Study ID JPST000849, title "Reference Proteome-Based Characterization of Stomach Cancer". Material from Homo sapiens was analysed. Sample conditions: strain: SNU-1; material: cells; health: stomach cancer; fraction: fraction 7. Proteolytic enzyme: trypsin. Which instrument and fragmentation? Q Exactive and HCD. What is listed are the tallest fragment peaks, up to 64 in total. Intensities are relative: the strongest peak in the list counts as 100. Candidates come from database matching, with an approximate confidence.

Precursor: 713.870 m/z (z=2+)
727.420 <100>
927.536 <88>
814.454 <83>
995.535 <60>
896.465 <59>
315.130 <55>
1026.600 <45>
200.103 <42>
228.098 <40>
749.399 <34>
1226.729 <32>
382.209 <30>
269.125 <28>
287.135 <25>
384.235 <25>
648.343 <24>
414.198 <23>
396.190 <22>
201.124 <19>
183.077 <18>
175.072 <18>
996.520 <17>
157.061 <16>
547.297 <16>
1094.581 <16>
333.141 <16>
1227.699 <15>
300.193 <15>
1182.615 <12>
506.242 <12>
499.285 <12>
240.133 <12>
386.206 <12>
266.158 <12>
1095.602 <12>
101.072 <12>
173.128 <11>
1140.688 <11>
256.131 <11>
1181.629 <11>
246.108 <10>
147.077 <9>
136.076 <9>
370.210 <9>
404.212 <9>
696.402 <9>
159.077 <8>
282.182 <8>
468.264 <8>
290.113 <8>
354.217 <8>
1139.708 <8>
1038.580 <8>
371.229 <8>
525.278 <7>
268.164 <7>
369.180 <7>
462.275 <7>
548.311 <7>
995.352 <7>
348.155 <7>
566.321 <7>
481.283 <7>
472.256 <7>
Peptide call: SSASVVFTTYTQK[Label:13C(6)15N(2)]
P(correct): 99%
Mods: a heavy SILAC label on K13; Formula: C57[13C]6H99N13[15N]2O22; Matched intensity: 35%; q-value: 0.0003; From protein: Golgi to ER traffic protein 4 homolog (GET4, Q7L5D6); Protein positions: 210-222; Species: Homo sapiens; Observed mass: 1425.725 Da; Order not shown by the fragments: T11-K13
Fragment annotation:
- y3, 384.235
- y4, 547.297
- y5, 648.343
- y6, 749.399
- y7, 896.465
- y8, 995.535
- y9, 1094.581
- y10, 1181.629
- b2, 175.072
- b3, 246.108
- b4, 333.141
- y2-17, 266.158
- b2-18, 157.061
- b3-18, 228.098
- b4-18, 315.130
- b5-18, 414.198
- a2, 147.077
- imm Q, 101.072
- imm Y, 136.076